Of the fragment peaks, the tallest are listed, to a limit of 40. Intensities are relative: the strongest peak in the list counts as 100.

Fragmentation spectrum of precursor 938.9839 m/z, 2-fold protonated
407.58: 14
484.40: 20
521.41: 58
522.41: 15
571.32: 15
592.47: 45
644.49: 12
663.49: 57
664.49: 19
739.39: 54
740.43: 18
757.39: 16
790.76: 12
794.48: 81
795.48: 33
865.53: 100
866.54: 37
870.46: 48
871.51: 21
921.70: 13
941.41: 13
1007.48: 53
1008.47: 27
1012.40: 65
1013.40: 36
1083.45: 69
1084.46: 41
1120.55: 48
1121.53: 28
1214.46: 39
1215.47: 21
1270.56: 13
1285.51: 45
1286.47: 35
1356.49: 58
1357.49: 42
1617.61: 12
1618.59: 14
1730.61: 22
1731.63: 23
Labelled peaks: 521.41 = y(4)+, 592.47 = y(5)+, 663.49 = y(6)+, 794.48 = y(7)+, 865.53 = y(8)+, 1007.48 = y(10)+, 1120.55 = y(11)+, 790.76 = y(15)++, 484.40 = b(4)+, 571.32 = b(5)+, 757.39 = b(7)+, 870.46 = b(8)+, 941.41 = b(9)+, 1012.40 = b(10)+, 1083.45 = b(11)+, 1214.46 = b(12)+, 1285.51 = b(13)+, 1356.49 = b(14)+, 1617.61 = b(16)+, 1730.61 = b(17)+, 739.39 = b(7)-H2O+, 522.41 = y(4)+ M+1, 664.49 = y(6)+ M+1, 740.43 = b(7)-H2O+ M+1, 795.48 = y(7)+ M+1, 866.54 = y(8)+ M+1, 871.51 = b(8)+ M+1, 1008.47 = y(10)+ M+1, 1013.40 = b(10)+ M+1, 1084.46 = b(11)+ M+1, 1121.53 = y(11)+ M+1, 1215.47 = b(12)+ M+1, 1286.47 = b(13)+ M+1, 1357.49 = b(14)+ M+1, 1618.59 = b(16)+ M+1, 1731.63 = b(17)+ M+1
Top hit: (pyro)-QSVWSSVLAAAMAANFLK 99%
Chemical formula: C86H133N21O24S | Calculated monoisotopic mass: 1875.9553 Da | Bond coverage: 13 of 17 | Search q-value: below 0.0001 | From protein: Dihydropteridine reductase (BEMITA_LOCUS10921, A0A9P0AJ48) | Protein positions: 104-121 | Organism: Bemisia tabaci

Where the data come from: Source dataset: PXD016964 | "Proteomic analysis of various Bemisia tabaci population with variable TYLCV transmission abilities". Material from Bemisia tabaci was analysed. Sample details: material: whole adult insects; medium: cotton seedlings. The digestion used trypsin. The measurements were made on LTQ Orbitrap Velos. Fragment tolerance: 0.5 m/z.